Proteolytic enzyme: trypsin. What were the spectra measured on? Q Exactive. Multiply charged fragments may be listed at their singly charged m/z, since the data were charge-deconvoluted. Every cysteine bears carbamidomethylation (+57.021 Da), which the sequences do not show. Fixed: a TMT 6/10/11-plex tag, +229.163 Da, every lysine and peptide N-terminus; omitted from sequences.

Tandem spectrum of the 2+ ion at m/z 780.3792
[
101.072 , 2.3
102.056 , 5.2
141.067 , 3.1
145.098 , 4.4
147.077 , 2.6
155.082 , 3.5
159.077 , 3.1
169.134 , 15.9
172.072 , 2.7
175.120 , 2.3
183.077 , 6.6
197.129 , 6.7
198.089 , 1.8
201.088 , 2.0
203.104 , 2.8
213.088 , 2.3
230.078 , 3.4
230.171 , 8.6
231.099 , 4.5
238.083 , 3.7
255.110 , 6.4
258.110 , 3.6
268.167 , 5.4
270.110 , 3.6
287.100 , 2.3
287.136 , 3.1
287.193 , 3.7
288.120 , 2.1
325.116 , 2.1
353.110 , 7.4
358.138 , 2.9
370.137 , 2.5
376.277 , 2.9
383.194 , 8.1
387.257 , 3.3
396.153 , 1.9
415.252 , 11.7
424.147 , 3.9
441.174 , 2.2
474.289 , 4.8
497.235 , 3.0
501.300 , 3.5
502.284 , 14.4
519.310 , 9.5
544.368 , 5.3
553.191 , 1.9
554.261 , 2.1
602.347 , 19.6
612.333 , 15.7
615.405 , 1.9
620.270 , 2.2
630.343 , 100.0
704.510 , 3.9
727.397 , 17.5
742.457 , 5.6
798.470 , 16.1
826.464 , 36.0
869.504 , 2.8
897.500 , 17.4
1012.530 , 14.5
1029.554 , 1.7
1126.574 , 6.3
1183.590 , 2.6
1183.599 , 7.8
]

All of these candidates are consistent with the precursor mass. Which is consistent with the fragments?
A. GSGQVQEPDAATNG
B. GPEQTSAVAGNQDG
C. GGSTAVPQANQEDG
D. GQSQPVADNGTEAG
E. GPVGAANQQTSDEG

D; GQSQPVADNGTEAG.

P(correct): 99%
Fragment assignments: 147.077 [y2], 287.193 [b1], 415.252 [b2], 502.284 [b3], 630.343 [b4], 727.397 [b5], 826.464 [b6], 897.500 [b7], 1012.530 [b8], 1126.574 [b9], 1183.590 [b10], 258.110 [y3-H2O], 612.333 [b4-H2O], 387.257 [a2], 474.289 [a3], 602.347 [a4], 798.470 [a6], 869.504 [a7], 141.067 [int(GT-H2O)], 159.077 [int(GT)], 169.134 [int(PV-CO)], 172.072 [int(NG)], 183.077 [int(EA-H2O)], 197.129 [int(PV)], 201.088 [int(EA)], 203.104 [int(TE-CO)], 213.088 [int(TE-H2O)], 230.078 [int(DN)], 231.099 [int(TE)], 268.167 [int(PVA)], 270.110 [int(GTE-H2O)], 287.100 [int(DNG)], 288.120 [int(GTE)], 358.138 [int(ADNG)], 383.194 [int(PVAD)], 497.235 [int(PVADN)], 554.261 [int(PVADNG)], 101.072 [imm. Q], 102.056 [imm. E], 230.171 [cleaved tag]